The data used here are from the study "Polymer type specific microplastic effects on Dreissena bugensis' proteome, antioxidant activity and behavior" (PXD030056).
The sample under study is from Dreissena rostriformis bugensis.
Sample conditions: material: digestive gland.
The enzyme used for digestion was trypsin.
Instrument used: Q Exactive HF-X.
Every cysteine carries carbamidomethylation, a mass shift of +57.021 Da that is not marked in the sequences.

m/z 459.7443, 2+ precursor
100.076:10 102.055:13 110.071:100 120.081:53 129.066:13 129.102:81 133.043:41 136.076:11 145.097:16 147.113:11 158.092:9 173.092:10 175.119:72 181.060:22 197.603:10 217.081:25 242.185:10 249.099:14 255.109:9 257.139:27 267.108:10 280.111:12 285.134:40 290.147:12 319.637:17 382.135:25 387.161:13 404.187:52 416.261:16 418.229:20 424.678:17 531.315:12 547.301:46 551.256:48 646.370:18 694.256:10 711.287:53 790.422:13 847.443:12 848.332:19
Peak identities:
mz,ion
175.119,y1 +R
416.261,y3 +IQ
547.301,y4 +M
646.370,y5 +V
790.422,y7 +GS
847.443,y8 +G
129.066,b2 +AG
255.109,b4-H2O
158.092,a3
Rank 1: AGGSVMIQR [near certain, 99%]
Monoisotopic mass: 917.4753 Da
Mass error: -1.3 ppm
Share of listed intensity explained: 20%
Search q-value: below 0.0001
Measured neutral mass: 917.474 Da
Order taken from the database: G3-S4, I7-Q8